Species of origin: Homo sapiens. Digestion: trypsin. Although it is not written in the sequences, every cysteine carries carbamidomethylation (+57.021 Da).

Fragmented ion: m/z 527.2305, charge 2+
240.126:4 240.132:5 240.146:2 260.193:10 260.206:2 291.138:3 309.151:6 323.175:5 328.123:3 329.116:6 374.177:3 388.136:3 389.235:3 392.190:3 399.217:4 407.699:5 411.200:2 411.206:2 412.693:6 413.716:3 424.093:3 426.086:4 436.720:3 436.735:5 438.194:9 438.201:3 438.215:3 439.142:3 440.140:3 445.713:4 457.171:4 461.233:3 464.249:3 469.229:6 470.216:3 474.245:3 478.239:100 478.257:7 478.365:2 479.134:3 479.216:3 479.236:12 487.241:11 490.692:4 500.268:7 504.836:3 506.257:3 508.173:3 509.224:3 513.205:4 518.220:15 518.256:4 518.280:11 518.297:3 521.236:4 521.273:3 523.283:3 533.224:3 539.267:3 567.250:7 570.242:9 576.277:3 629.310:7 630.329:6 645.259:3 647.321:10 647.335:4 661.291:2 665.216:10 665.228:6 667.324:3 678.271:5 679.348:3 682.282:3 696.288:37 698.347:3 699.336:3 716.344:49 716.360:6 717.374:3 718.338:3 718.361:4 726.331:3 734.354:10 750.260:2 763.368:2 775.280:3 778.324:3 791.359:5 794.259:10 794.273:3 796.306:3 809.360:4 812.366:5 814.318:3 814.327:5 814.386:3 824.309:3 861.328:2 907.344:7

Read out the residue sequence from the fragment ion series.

Charge 2+ and m/z 527.2305 put the neutral mass of the precursor at 1052.446 Da.

y series | from C-terminus | start H2O + H+ (19.018):
y2 260.193: +241.175 = a gap that could be K + L/I
y3 389.235: +129.042 = E
y4 518.280: +129.045 = E
y5 647.321: +129.041 = E
y6 814.327: +167.006 = S(+79.97)
Intact peptide (MH+) less the final y ion: 239.13 = residues left unassigned

Reading the b ions from the N-terminus, with a proton (1.007) as the start:
b? 240.132: +239.125 = residues left unassigned
b? 665.216: +425.084 = residues left unassigned
b? 794.259: +129.043 = E
b? 907.344: +113.085 = L/I
Delta (MH+ - H2O - last b): 128.10 = K

These singly charged ions give only part of the sequence: [gap 239.125]S(ph)EEELK. Leu and Ile weigh the same, so both are written L.

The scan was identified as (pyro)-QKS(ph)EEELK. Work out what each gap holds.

(pyro)-QK weighs 239.127, for the gap of 239.125.
The whole peptide comes to 1052.443 Da, against 1052.446 measured.

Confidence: confident
Peaks accounted for: 240.132: b2, 260.193: y2, 309.151: b3-H3PO4, 388.136: internal EEE, 389.235: y3, 438.201: b4-H3PO4, 478.239: precursor-H3PO4^2+, 500.268: y4-H2O, 518.220: precursor-H2O^2+, 518.280: y4, 567.250: b5-H3PO4, 629.310: y5-H2O, 647.321: y5, 665.216: b5, 696.288: b6-H3PO4, 716.344: y6-H3PO4, 794.259: b6, 796.306: y6-H2O, 809.360: b7-H3PO4, 814.327: y6, 907.344: b7